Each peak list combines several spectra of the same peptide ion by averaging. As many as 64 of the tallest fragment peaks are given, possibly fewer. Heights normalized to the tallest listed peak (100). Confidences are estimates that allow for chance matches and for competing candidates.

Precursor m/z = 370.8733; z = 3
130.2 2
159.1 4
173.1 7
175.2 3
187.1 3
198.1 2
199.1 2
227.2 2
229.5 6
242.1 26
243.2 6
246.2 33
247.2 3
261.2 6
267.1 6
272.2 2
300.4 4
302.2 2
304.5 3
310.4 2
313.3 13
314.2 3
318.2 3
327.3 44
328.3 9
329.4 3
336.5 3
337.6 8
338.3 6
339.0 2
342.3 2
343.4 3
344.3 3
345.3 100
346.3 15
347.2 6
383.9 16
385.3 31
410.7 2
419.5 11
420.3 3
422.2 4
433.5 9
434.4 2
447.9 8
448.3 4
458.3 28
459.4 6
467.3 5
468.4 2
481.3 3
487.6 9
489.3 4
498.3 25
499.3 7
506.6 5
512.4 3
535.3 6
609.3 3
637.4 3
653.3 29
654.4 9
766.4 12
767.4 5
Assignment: SEHLWIVAR (99%)
Calculated monoisotopic mass: 1109.5982 Da; Matched intensity: 52%; Taxon: Escherichia coli
Identified fragments: 159.1 = imm W, 175.2 = y1, 246.2 = y2, 327.3 = b5++, 345.3 = y3, 383.9 = b6++, 433.5 = b7++, 447.9 = y7++, 458.3 = y4, 459.4 = y4 13C, 467.3 = b4, 468.4 = b4 13C, 512.4 = y8++, 653.3 = b5, 654.4 = b5 13C, 766.4 = b6, 767.4 = b6 13C

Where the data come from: Source organism: Escherichia coli. The method of fragmentation was CID. Expect fragment mass errors of up to 0.5 m/z.